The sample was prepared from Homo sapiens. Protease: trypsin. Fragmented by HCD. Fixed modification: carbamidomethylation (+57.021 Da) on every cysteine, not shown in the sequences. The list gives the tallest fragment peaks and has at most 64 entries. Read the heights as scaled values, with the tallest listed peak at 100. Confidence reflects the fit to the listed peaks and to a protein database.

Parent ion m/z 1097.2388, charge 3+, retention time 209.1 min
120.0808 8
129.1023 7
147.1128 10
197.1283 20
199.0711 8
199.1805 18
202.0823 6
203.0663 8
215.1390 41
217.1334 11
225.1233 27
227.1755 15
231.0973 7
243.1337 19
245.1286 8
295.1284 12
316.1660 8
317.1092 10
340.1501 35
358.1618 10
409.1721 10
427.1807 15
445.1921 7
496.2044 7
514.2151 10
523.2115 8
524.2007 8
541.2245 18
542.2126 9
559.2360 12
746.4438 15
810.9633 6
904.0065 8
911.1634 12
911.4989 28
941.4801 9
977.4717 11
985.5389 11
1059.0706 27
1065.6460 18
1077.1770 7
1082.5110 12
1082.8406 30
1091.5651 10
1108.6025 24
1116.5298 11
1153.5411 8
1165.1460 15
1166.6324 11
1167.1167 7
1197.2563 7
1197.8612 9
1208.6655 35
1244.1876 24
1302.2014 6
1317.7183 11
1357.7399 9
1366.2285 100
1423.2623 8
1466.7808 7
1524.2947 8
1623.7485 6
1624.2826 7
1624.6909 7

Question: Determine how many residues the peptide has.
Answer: Length: 28 residues.

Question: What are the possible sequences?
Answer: ELDSNPFASLVFYWEPLNRQVRVEGPVK
P(correct): 0.99

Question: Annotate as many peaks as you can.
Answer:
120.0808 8 imm(F)
129.1023 7 y1-H2O
147.1128 10 y1
197.1283 20 internal PV
199.0711 8 ?
199.1805 18 ?
202.0823 6 internal SN
203.0663 8 internal DS
215.1390 41 a2
217.1334 11 internal PF-CO
225.1233 27 b2-H2O
227.1755 15 ?
231.0973 7 ?
243.1337 19 b2
245.1286 8 internal PF
295.1284 12 ?
316.1660 8 internal PFA
317.1092 10 internal DSN
340.1501 35 b3-H2O
358.1618 10 b3
409.1721 10 ?
427.1807 15 b4-H2O
445.1921 7 b4
496.2044 7 ?
514.2151 10 ?
523.2115 8 ?
524.2007 8 ?
541.2245 18 b5-H2O
542.2126 9 b5-NH3
559.2360 12 b5
746.4438 15 y13++
810.9633 6 y14++
904.0065 8 y15++
911.1634 12 ?
911.4989 28 ?
941.4801 9 ?
977.4717 11 ?
985.5389 11 y16++
1059.0706 27 y17++
1065.6460 18 ?
1077.1770 7 ?
1082.5110 12 ?
1082.8406 30 ?
1091.5651 10 parent-NH3+++
1108.6025 24 y18++
1116.5298 11 ?
1153.5411 8 ?
1165.1460 15 y19++
1166.6324 11 ?
1167.1167 7 ?
1197.2563 7 ?
1197.8612 9 ?
1208.6655 35 y20++
1244.1876 24 y21++
1302.2014 6 ?
1317.7183 11 y22++
1357.7399 9 y23-NH3++
1366.2285 100 y23++
1423.2623 8 y24++
1466.7808 7 y25++
1524.2947 8 y26++
1623.7485 6 ?
1624.2826 7 ?
1624.6909 7 ?

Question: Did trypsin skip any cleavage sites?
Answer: Yes, 2: after R19 and R22.

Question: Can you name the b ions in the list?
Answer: b2, b3, b4 and b5.